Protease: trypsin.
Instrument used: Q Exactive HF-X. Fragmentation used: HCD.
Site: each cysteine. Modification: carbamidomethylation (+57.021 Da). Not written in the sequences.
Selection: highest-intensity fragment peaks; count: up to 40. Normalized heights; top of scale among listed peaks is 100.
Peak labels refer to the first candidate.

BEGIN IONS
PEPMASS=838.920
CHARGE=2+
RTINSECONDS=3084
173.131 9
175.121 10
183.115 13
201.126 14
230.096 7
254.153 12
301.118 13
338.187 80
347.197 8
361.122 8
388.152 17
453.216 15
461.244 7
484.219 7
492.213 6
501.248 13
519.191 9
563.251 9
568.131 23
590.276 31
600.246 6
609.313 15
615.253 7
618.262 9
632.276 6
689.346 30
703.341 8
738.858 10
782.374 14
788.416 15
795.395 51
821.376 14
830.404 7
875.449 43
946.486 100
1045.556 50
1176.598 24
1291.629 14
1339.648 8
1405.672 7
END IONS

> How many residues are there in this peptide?
15 residues long.

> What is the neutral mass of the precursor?
It is 1675.825 Da, since (m/z − 1.00728) × 2 gives that value.

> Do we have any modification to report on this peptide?
No modifications to list.

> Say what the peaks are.
m/z 175.121: y1
m/z 338.187: y2
m/z 453.216: y3
m/z 590.276: y4
m/z 689.346: y5
m/z 788.416: y6
m/z 875.449: y7
m/z 946.486: y8
m/z 1045.556: y9
m/z 1176.598: y10
m/z 1291.629: y11
m/z 1405.672: y12
m/z 703.341: y12^2
m/z 738.858: y13^2
m/z 782.374: y14^2
m/z 201.126: b2
m/z 632.276: b6
m/z 1339.648: b13
m/z 183.115: b2-H2O
m/z 254.153: b3-H2O
m/z 615.253: b6-NH3
m/z 173.131: a2
m/z 830.404: prec-NH3^2
m/z 301.118: internal AND
m/z 361.122: internal NDM
m/z 388.152: internal SAND

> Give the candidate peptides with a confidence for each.
ISANDMVASVVHDYR (prob. 0.99)